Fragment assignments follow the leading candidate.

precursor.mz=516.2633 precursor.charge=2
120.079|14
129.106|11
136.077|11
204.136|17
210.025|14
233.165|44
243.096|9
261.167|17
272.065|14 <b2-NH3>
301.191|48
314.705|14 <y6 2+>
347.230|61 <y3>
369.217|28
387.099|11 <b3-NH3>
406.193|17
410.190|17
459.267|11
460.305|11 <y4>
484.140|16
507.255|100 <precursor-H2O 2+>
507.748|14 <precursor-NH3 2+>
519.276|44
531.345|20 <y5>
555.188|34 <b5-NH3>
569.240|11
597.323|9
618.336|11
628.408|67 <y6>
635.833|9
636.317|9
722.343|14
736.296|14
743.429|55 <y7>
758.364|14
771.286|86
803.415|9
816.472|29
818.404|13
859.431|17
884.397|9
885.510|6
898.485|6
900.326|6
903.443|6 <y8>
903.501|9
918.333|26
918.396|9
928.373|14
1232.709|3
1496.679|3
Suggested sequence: QC(cam)DPALSLK (confident)
Modified residues: carbamidomethylation on C2 | Elemental formula: C43H74N12O15S | Monoisotopic mass: 1030.5117 Da | Precursor mass error: +0.3 ppm | Bonds covered: 6 of 8

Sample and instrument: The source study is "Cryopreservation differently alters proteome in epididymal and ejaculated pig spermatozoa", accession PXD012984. The sample analysed here came from Sus scrofa domesticus. Conditions of this sample: material: spermatozoa. The sample was digested using trypsin. Acquisition was done on TripleTOF 5600.